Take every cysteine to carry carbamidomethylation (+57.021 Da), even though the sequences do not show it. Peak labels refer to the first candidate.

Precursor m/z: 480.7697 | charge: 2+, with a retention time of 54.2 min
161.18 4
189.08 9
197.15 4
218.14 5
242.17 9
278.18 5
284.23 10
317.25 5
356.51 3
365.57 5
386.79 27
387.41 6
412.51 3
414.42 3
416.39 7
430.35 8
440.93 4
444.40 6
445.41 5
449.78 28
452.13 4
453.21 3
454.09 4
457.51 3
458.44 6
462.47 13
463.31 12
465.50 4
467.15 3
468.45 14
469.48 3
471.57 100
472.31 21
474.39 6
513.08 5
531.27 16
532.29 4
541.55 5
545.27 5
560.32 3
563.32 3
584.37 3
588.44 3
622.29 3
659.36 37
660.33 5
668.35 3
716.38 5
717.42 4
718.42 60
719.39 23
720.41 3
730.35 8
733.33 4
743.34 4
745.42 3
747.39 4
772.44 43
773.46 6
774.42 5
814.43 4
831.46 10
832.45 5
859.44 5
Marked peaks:
218.14: y2 +AK
317.25: y3 +V
531.27: y5 +DV
659.36: y6 +Q
772.44: y7 +L
386.79: y7^2+
859.44: y8 +S
189.08: b2 +TS
545.27: b5 +LQD
743.34: b7 +VV
814.43: b8 +A
284.23: b3-18
161.18: a2
430.35: y8^2+ or b4
471.57: p-18^2+
532.29: y5 iso1
660.33: y6 iso1
773.46: y7 iso1
Matches:
#1 TSLQDVVAK, 0.99
Calculated mass: 959.5288 Da; Precursor mass error: -4.1 ppm; Cleavages seen: 8 of 8; Measured neutral mass: 959.525 Da; Residues the ladder does not order: none

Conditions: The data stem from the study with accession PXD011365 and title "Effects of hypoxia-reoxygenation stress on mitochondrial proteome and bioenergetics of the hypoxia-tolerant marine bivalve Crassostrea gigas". Sample organism: Magallana gigas. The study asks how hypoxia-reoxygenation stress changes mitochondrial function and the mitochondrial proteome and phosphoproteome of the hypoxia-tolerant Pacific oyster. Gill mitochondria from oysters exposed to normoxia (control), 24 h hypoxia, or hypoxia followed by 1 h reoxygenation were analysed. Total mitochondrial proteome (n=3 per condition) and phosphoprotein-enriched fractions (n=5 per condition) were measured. The sample: material: gill mitochondria; extract: phosphoprotein-enriched mitochondrial proteins. Protein cleavage by trypsin. Fragmentation: CID. Fragment tolerance: 0.5 m/z.